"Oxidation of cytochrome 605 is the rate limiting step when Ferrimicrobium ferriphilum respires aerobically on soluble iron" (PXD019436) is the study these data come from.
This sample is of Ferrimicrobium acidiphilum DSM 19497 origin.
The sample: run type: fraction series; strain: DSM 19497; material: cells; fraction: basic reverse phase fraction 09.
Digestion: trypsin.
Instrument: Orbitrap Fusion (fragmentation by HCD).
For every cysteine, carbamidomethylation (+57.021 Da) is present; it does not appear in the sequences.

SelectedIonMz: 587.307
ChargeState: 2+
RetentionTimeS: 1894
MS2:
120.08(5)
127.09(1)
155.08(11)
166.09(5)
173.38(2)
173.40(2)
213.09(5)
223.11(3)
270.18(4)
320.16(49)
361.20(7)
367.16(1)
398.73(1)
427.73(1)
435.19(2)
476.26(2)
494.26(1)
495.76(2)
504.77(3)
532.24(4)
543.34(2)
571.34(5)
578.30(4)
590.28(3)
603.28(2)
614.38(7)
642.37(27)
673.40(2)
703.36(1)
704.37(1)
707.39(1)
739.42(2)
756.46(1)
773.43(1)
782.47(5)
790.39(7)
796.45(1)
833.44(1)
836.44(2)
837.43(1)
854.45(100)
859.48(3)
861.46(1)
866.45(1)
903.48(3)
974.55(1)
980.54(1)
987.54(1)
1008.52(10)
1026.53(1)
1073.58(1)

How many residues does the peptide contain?
It has 11 residues.

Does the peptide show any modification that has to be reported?
No, none to report.

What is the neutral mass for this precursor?
1172.599 Da; that is (m/z − 1.00728) times 2.

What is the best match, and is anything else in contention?
FGRPLAPDPGF, confident

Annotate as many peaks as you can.
120.08 F immonium, 127.09 int(PG-CO), 155.08 int(PG), 166.09 y1, 213.09 int(PD), 223.11 y2, 320.16 y3, 361.20 b3, 367.16 int(PDPG), 427.73 b8 2+, 435.19 y4, 476.26 b9 2+, 494.26 int(PLAPD), 495.76 b10-H2O 2+, 504.77 b10 2+, 532.24 y5, 543.34 a5, 571.34 b5, 578.30 parent-H2O 2+, 603.28 y6, 614.38 a6, 642.37 b6, 739.42 b7, 836.44 b8-H2O, 837.43 b8-NH3, 854.45 b8, 980.54 a10, 1008.52 b10, 1026.53 y10

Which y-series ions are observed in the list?
y1, y2, y3, y4, y5, y6 and y10.

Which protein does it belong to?
2,3-dehydroadipyl-CoA hydratase (paaF2, A0A0D8FU76), residues 260 to 270.